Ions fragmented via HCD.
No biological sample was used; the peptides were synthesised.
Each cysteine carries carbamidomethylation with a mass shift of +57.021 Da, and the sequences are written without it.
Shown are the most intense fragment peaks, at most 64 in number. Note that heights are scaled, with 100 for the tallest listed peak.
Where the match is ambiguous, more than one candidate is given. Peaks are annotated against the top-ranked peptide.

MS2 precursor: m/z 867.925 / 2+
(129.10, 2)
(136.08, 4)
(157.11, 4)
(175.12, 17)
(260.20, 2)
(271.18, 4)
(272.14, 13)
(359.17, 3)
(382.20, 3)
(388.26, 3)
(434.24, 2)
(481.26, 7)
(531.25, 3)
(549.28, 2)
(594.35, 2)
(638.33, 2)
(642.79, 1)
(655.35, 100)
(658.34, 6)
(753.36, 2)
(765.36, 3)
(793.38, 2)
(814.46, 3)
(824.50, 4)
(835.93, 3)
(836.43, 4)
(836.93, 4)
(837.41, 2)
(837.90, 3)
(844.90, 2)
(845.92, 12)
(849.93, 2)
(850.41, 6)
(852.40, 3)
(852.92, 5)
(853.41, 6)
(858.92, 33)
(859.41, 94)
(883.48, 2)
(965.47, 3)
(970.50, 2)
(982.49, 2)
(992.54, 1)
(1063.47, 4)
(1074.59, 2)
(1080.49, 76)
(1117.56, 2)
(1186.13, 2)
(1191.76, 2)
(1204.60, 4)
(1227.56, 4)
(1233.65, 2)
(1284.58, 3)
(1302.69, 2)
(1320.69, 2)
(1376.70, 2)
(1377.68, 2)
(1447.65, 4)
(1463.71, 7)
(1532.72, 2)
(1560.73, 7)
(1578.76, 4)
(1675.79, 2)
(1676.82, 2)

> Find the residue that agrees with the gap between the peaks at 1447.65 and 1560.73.
They sit 113.08 apart, and that matches leucine or isoleucine (L/I) (residue mass 113.08).

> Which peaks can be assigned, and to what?
y1 +R at 175.12, y5 at 655.35, y7 +LD at 883.48, y8 +S at 970.50, y9 +F at 1117.56, y10 +S at 1204.60, y12 +AT at 1376.70, y13 +S at 1463.71, y14 +D at 1578.76, b2 +RD at 272.14, b3 +S at 359.17, b5 +AT at 531.25, b7 +SF at 765.36, b8 +S at 852.40, b9 +L at 965.47, b10 +D at 1080.49, b11 +F at 1227.56, b12 +G at 1284.58, b12²⁺ at 642.79, b13 +Y at 1447.65, b14 +L at 1560.73, y1-H2O at 157.11, y2-NH3 at 271.18, y3-NH3 at 434.24, y5-NH3 at 638.33, y6-NH3 at 753.36, b10-NH3 at 1063.47, precursor-H2O²⁺ at 858.92, precursor-NH3²⁺ at 859.41, immonium Y at 136.08

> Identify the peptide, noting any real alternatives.
RDSATSFSLDFGYLR (confidence 0.99)

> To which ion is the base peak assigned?
m/z 655.35 is identified as y5, representing the last 5 residues (FGYLR), charge 1+.